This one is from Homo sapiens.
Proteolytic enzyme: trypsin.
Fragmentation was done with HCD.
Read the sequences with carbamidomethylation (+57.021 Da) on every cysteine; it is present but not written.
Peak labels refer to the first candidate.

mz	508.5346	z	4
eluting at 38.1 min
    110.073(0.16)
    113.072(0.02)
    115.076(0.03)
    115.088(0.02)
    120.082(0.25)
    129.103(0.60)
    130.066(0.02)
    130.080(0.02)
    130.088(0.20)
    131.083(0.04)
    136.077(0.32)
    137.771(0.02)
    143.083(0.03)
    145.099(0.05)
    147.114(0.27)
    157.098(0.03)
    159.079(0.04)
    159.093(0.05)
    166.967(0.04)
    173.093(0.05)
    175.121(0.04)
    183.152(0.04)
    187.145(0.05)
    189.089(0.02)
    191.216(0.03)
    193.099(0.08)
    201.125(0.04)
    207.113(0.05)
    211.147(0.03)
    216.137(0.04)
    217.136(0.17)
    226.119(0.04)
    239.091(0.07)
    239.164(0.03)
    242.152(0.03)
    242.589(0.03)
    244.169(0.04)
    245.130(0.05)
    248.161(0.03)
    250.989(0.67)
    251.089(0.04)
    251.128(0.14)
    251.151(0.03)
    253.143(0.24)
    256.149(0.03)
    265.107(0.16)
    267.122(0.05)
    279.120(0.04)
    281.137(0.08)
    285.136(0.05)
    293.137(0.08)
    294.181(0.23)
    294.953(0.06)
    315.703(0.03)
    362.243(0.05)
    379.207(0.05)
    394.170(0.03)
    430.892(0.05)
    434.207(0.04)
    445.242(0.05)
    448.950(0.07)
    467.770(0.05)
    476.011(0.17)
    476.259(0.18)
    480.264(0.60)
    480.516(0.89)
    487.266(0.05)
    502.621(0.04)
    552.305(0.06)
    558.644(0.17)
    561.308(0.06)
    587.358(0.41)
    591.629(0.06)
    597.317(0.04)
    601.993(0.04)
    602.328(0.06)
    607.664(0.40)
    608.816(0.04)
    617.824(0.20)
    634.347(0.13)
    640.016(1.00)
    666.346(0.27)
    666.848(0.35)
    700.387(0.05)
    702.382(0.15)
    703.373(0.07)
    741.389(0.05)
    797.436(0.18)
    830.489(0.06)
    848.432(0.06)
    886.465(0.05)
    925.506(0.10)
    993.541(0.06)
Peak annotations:
147.114: y1+ +K
362.243: y3+ +SK
587.358: y5+ +PQ
294.181: y5++
702.382: y6+ +D
830.489: y7+ +K
993.541: y8+ +Y
561.308: y9++ +Q
558.644: y14+++
607.664: y15+++ +F
640.016: y16+++ +P
480.264: y16++++
211.147: b2+ +IP
129.103: y1-H2O+
130.088: y1-NH3+
552.305: y9-H2O++
183.152: a2+
120.082: F immonium
136.077: Y immonium
480.516: y16++++ isotope
Best match: IPFIRPADQYKDPQSKK (0.99)
Modifications: none; Chemical formula: C93H147N25O26; Error: +7.1 ppm; Matched intensity: 51%; Cleavages seen: 10 of 16; From protein: Unconventional myosin-VI (MYO6, Q9UM54); Species: Homo sapiens; Measured neutral mass: 2030.109 Da; Stretches of unproven order: I4-D8, P13-Q14, S15-K16